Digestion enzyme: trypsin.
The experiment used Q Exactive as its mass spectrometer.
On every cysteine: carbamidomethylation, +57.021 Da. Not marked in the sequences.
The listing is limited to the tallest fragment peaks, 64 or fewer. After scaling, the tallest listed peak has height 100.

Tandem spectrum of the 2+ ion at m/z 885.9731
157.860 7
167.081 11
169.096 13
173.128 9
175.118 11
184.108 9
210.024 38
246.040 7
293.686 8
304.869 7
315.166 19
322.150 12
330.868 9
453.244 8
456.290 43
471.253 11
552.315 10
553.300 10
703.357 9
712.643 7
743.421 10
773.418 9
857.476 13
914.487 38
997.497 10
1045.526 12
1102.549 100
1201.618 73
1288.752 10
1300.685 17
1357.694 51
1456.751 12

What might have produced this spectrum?
#1 SLNVGVVGMGNMGVPIAR, 0.99

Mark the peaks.
175.12  y1
456.29  y4
743.42  y7
857.48  y8
1045.53  y10
1102.55  y11
1201.62  y12
1300.69  y13
1357.69  y14
315.17  b3
471.25  b5
914.49  b10
453.24  b5-H2O
552.32  b6-H2O
553.30  b6-NH3
173.13  a2

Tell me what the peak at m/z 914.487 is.
m/z 914.487 is labelled b10, which refers to the first 10 residues (SLNVGVVGMG), charge 1+.